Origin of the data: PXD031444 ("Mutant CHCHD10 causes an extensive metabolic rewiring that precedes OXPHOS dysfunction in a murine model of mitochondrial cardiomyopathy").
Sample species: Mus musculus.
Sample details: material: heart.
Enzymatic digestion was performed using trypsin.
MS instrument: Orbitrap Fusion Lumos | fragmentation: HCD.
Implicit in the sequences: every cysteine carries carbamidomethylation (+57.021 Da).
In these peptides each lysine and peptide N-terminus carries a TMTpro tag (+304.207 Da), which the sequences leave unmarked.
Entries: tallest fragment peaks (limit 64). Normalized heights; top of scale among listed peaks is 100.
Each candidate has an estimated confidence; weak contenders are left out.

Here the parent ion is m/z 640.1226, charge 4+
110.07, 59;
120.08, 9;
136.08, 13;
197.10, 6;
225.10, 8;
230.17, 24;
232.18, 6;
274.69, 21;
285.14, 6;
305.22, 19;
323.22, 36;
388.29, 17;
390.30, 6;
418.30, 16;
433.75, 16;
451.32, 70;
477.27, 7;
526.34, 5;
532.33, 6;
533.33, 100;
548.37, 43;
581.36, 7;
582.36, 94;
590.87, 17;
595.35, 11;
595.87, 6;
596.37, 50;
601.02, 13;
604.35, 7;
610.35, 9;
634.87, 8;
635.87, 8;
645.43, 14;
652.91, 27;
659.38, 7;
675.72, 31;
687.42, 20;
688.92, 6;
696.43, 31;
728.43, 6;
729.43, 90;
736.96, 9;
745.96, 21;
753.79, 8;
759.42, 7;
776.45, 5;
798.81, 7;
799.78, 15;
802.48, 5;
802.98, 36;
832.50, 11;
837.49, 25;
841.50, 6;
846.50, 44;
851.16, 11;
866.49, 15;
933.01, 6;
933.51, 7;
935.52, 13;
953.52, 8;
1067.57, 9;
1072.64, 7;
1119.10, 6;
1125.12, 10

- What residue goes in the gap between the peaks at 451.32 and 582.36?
  A difference of 131.04 is observed; it matches methionine (M), residue mass 131.04.

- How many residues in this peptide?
  14 amino acid residues.

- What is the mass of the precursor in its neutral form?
  Evaluating 4 × (m/z − 1.00728) gives 2556.461 Da.

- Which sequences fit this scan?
  IDPEKLSVNSHFMK
Reliability: 0.99

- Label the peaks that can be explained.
  110.07: immonium H; 120.08: immonium F; 197.10: SH-CO internal; 225.10: SH internal; 285.14: HF internal; 305.22: whole tag; 390.30: a_1; 418.30: b_1; 433.75: y_4 2+; 451.32: y_1; 477.27: y_5 2+; 533.33: b_2; 582.36: y_2; 596.37: b_5 2+; 610.35: b_11 3+; 635.87: prec-NH3 4+; 652.91: b_6 2+; 659.38: b_12 3+; 675.72: y_12 3+; 687.42: b_7-H2O 2+; 696.43: b_7 2+; 729.43: y_3; 736.96: b_8-H2O 2+; 745.96: b_8 2+; 759.42: b_4; 802.98: b_9 2+; 837.49: b_10-H2O 2+; 846.50: b_10 2+; 866.49: y_4; 935.52: y_5-H2O; 953.52: y_5; 1067.57: y_6

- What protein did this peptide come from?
  Acyl carrier protein, mitochondrial (Ndufab1, Q9CR21), residues 93 to 106.